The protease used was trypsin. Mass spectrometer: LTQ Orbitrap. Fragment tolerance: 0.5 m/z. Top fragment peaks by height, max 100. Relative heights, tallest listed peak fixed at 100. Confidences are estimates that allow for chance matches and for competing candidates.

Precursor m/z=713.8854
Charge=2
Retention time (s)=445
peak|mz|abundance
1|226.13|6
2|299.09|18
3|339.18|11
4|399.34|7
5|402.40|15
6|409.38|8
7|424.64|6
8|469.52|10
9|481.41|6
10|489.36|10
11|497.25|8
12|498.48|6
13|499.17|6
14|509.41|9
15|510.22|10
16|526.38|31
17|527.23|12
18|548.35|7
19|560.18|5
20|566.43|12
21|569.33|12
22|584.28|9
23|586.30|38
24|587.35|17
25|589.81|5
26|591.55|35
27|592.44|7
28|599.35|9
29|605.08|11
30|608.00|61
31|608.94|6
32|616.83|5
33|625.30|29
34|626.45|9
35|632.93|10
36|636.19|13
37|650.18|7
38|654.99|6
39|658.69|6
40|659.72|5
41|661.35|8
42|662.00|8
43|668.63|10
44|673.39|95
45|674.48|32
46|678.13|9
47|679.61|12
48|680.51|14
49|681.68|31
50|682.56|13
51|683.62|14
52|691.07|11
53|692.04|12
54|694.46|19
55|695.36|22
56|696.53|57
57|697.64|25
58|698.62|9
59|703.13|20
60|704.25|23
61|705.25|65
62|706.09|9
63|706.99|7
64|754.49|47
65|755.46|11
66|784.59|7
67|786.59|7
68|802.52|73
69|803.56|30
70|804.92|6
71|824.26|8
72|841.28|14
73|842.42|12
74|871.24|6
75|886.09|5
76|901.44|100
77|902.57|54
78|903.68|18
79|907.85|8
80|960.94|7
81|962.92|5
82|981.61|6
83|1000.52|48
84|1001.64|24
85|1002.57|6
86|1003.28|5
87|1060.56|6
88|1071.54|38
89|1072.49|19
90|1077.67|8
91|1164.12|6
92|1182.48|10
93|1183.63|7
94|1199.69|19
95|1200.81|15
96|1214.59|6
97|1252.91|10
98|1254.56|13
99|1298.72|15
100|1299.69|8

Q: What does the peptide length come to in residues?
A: 13 amino acid residues.

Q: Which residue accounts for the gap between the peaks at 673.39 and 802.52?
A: The distance between the peaks is 129.13, which fits the residue mass of glutamate (E), 129.04.

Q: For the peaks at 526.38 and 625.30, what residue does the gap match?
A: Taking the difference yields 98.92, in agreement with valine (V), residue mass 99.07.

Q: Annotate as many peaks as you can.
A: 339.18: b3-NH3 | 399.34: a4 | 409.38: b4-H2O | 489.36: y4 | 509.41: b5-NH3 | 526.38: b5 | 527.23: b5+i | 569.33: y5-NH3 | 586.30: y5 | 587.35: y5+i | 625.30: b6 | 626.45: b6+i | 673.39: y6 | 674.48: y6+i | 705.25: precursor-H2O^2 | 754.49: b7 | 755.46: b7+i | 802.52: y7 | 803.56: y7+i | 901.44: y8 | 902.57: y8+i | 1000.52: y9 | 1001.64: y9+i | 1071.54: y10 | 1072.49: y10+i | 1199.69: y11 | 1200.81: y11+i | 1298.72: y12 | 1299.69: y12+i

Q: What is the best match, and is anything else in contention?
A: KVQAVVESPQGER - 99%